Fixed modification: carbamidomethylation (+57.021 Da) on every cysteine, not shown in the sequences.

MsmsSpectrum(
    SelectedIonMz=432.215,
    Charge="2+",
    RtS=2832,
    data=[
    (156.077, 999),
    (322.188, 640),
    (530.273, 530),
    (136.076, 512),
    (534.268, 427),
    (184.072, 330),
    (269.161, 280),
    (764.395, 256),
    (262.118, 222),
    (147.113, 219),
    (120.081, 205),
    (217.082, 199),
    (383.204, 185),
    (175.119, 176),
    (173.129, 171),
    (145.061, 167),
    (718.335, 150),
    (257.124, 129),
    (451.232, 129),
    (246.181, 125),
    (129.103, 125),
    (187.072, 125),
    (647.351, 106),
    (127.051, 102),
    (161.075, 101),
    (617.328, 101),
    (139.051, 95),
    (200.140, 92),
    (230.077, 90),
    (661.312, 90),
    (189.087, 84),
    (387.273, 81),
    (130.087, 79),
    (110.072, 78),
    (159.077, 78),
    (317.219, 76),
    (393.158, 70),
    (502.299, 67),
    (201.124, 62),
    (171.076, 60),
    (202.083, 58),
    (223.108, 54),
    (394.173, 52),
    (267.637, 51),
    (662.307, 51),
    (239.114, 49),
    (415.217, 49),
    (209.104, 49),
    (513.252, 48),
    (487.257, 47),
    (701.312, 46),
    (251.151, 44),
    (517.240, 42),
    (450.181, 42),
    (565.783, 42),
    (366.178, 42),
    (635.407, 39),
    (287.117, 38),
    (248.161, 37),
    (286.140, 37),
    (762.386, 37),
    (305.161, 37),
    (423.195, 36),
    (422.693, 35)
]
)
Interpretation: TDIPDFR
Assignment confidence: 99%
Chemical formula: C38H58N10O13
Monoisotopic mass: 862.4185 Da
Protein match: Large ribosomal subunit protein bL19 (rplS, Q2RJV3)
Location: 14-20
Organism: Moorella thermoacetica
Observed mass: 862.415 Da
Order not fixed by the main ion series: P4-D5
Matched peaks:
175.119,y1
322.188,y2
534.268,y4
267.637,y4 2+
647.351,y5
762.386,y6
217.082,b2
305.161,y2-NH3
517.240,y4-NH3
189.087,a2
120.081,immonium F

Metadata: The biological material was derived from Moorella thermoacetica ATCC 39073. Proteomics of the Moorella thermoacetica-CdS photosynthetic biohybrid system, aiming to clarify electron transport, CO2 fixation and energy production. Sample conditions: strain: ATCC 39073. Digestion of the proteins employed trypsin. Acquired on Orbitrap Fusion Lumos with HCD.